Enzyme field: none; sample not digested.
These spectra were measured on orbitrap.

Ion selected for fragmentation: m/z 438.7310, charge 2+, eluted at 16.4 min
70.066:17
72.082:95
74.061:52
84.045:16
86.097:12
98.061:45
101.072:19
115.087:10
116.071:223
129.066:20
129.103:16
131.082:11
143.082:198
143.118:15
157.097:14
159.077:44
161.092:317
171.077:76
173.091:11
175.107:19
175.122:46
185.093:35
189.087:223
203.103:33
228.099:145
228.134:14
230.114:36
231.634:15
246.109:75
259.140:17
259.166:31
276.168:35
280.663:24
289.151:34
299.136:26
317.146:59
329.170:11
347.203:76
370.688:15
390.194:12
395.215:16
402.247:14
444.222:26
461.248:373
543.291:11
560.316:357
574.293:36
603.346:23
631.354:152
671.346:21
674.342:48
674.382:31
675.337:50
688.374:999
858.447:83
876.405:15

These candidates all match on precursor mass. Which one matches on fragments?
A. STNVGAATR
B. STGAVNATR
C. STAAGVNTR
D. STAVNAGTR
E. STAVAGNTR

Which one? B, STGAVNATR. Count the b and y ions that match: 6 for A, 12 for B, 5 for C, 5 for D and 5 for E.

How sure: confident, 99%
Matched peaks:
| m/z | ion |
|---|---|
| 72.08 | imm V |
| 74.06 | imm T |
| 101.07 | int(GA-CO) |
| 129.07 | int(GA) |
| 131.08 | int(TG-CO) |
| 159.08 | int(TG) |
| 161.09 | a2 |
| 171.08 | b2-H2O |
| 173.09 | int(AT) |
| 175.12 | y1 |
| 189.09 | b2 |
| 228.10 | b3-H2O |
| 228.13 | int(GAV) |
| 230.11 | int(TGA) |
| 246.11 | b3 |
| 259.14 | y2-NH3 |
| 276.17 | y2 |
| 280.66 | y5++ |
| 289.15 | a4 |
| 299.14 | b4-H2O |
| 317.15 | b4 |
| 347.20 | y3 |
| 395.22 | y8++ |
| 444.22 | y4-NH3 |
| 461.25 | y4 |
| 543.29 | y5-NH3 |
| 560.32 | y5 |
| 631.35 | y6 |
| 671.35 | y7-NH3 |
| 688.37 | y7 |